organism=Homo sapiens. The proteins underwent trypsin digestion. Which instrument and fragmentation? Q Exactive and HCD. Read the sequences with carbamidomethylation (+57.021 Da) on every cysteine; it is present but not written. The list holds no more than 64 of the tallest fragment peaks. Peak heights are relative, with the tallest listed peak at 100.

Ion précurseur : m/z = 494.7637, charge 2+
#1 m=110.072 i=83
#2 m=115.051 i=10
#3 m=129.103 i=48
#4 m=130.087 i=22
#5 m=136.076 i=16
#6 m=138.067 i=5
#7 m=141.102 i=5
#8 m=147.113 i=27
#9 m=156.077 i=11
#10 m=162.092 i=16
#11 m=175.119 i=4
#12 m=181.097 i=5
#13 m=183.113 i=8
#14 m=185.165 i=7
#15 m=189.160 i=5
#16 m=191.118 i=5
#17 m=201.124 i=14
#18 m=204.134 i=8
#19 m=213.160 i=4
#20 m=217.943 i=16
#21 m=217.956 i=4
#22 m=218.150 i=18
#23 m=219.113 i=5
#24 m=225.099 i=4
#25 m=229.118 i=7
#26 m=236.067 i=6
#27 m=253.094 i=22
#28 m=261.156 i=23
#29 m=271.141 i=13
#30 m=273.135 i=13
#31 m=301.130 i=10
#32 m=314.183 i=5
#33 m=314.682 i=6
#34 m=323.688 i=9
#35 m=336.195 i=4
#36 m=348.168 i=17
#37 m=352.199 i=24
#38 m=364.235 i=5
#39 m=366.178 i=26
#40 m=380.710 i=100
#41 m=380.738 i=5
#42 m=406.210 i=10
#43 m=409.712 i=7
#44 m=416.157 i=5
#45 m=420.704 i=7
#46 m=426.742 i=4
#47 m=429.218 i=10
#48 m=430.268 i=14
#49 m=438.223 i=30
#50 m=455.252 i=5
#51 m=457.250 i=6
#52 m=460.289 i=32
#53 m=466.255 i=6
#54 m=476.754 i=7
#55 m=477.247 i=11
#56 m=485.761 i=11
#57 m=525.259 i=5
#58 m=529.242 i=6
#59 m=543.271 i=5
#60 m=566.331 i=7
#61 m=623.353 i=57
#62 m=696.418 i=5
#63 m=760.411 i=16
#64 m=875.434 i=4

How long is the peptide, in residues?
The peptide is 7 residues long.

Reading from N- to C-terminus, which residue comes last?
Residue: lysine (K).

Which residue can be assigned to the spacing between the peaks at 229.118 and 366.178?
Subtraction gives 137.060, which matches the residue mass of histidine (H) (137.059).

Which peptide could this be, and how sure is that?
1. LDHYK(+114.04)AK, very strong

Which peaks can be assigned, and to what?
147.11 [y1 +K], 218.15 [y2 +A], 460.29 [y3 +K(+114.04)], 623.35 [y4 +Y], 760.41 [y5 +H], 380.71 [y5^2+], 875.43 [y6 +D], 438.22 [y6^2+], 229.12 [b2 +LD], 366.18 [b3 +H], 529.24 [b4 +Y], 129.10 [y1-18], 130.09 [y1-17], 429.22 [y6-18^2+], 348.17 [b3-18], 201.12 [a2], 485.76 [precursor-18^2+], 225.10 [internal-DH-28], 253.09 [internal-DH], 273.14 [internal-HY-28], 301.13 [internal-HY], 314.18 [internal-K(+114.04)A], 406.21 [internal-YK(+114.04)], 416.16 [internal-DHY], 477.25 [internal-YK(+114.04)A], 543.27 [internal-HYK(+114.04)], 110.07 [H immonium], 136.08 [Y immonium]

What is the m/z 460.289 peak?
The ion y3 accounts for m/z 460.289: the last 3 residues (KAK), charge 1+.

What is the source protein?
Serine/threonine-protein phosphatase PGAM5, mitochondrial (PGAM5, Q96HS1), residues 89 to 95.

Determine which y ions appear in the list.
y1, y2, y3, y4, y5 and y6.

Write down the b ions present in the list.
b2, b3 and b4.